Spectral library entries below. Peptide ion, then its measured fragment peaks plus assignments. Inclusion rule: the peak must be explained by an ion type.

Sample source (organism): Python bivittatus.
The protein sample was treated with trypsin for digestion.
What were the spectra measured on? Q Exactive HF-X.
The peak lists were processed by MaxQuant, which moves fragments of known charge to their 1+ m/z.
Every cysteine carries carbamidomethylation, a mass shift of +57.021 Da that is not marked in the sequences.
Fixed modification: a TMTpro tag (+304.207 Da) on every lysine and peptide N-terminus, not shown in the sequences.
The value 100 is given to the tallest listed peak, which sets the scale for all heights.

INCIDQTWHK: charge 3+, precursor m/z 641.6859
110.072	60	immonium H
159.092	52	immonium W
212.103	5	QT-H2O internal
229.118	3	ID internal
230.114	2	QT internal
244.093	7	DQ internal
275.081	6	NC internal
294.693	43	y2²⁺
296.151	4	WH-CO internal
305.214	28	intact tag
324.145	7	WH internal
327.130	5	DQT-H2O internal
345.141	3	DQT internal
388.165	3	NCI internal
389.149	3	CID internal
390.304	11	a1
418.299	31	b1
451.320	100	y1
493.280	3	y5-H2O²⁺
503.192	3	NCID internal
532.342	31	b2
570.368	8	y2-H2O
588.379	73	y2
664.377	10	a3
692.373	52	b3
757.431	11	y3-NH3
774.459	29	y3
777.462	7	a4
805.457	23	b4
875.509	11	y4
920.484	43	b5
986.537	12	y5-NH3
1003.564	4	y5
1020.547	3	a6
1048.542	17	b6
1118.594	8	y6
1121.590	9	a7
1131.578	17	b7-H2O
1149.589	21	b7
1307.670	2	a8
1317.658	4	b8-H2O
1335.667	3	b8
1391.705	3	y8
1505.749	7	y9
1923.036	14	parent
Confidence in the match: almost certain, 99%